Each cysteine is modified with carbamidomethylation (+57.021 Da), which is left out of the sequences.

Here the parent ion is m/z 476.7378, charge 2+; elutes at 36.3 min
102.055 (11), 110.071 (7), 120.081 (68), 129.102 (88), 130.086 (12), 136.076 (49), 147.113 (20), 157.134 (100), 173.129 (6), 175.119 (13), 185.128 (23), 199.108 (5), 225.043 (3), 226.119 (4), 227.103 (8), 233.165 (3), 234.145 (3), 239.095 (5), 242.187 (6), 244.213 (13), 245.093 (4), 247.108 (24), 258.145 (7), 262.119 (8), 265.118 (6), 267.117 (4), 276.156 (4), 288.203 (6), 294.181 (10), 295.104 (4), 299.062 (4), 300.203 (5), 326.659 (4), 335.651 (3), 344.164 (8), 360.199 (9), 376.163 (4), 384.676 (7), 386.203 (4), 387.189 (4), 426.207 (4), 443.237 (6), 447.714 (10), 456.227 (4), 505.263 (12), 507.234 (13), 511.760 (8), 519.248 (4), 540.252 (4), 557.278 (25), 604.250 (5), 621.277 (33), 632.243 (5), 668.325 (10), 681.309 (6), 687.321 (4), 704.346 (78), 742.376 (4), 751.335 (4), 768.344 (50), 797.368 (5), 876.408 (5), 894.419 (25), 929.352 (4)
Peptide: AIFNM[Oxidation]NAR - secure
Mods: oxidation on M5
Formula: C40H65N13O12S
Calculated monoisotopic mass: 951.4596 Da
Precursor error: +1.5 ppm
Source protein: Cysteine proteinase 1 (CP1, Q01957)
Peak assignments:
120.081 → immonium F
157.134 → a2
175.119 → y1
185.128 → b2
360.199 → y3
376.163 → y6-NH3²⁺
384.676 → y6²⁺
443.237 → y4-CH4SO
507.234 → y4
557.278 → y5-CH4SO
604.250 → y5-NH3
621.277 → y5
704.346 → y6-CH4SO
768.344 → y6
Probable co-eluting peptide: EYLKPEYTQEK, 3+, precursor 476.57. Ions: y1 147.113, y2 276.156, y4 505.263, y5 668.325, y6 797.368, y7 894.419

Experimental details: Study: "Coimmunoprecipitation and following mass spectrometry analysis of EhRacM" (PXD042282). Organism(s): Entamoeba histolytica HM-1:IMSS. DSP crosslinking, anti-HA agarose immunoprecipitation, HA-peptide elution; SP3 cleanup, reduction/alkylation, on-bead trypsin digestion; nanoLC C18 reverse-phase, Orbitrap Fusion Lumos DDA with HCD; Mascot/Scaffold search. Sample details: strain: HM-1:IMSS; material: trophozoites; genotype: HA-EhRacM overexpression; treatment: DSP crosslinking; medium: BIS medium; extract: anti-HA co-immunoprecipitation eluate. Proteins were subjected to digestion with trypsin. Note that the instrument was Orbitrap Fusion Lumos.